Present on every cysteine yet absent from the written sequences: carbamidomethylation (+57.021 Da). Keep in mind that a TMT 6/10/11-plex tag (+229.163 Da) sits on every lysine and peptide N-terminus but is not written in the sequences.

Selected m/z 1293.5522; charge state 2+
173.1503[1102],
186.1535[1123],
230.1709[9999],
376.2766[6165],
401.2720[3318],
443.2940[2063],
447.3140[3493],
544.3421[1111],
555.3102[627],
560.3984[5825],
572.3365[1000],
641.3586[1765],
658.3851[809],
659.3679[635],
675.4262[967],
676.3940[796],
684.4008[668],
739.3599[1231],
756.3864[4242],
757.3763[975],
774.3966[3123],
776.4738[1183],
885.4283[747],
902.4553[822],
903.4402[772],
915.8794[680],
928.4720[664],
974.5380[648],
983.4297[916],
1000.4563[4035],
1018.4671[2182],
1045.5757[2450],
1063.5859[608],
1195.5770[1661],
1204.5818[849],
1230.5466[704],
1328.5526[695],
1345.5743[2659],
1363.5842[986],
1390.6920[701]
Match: GRESDEDT(+79.97)EDAS(+79.97)ETDLAK 0.90
Elemental formula: C92[13C]8H164N24[15N]2O49P2; Theoretical neutral mass: 2585.0825 Da; Error: +2.8 ppm; Explained intensity: 76%; Protein match: Sin3 histone deacetylase corepressor complex component SDS3 (Suds3, Q8BR65); Measured neutral mass: 2585.090 Da; Residues the ladder does not order: G1-R2, T8-E13
Peak assignments: {"376.28": "y1", "447.31": "y2", "560.40": "y3", "675.43": "y4", "776.47": "y5", "443.29": "b2", "572.34": "b3", "659.37": "b4", "774.40": "b5", "903.44": "b6", "1018.47": "b7", "974.54": "y7-98", "1045.58": "y8-98", "555.31": "b3-17", "641.36": "b4-18", "756.39": "b5-18", "757.38": "b5-17", "885.43": "b6-18", "1000.46": "b7-18", "1230.55": "b9-98", "1345.57": "b10-98", "544.34": "a3", "230.17": "whole tag"}

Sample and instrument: The sample was prepared from Mus musculus. Recorded for this sample: strain: C57BL/6J; material: pancreatic islets.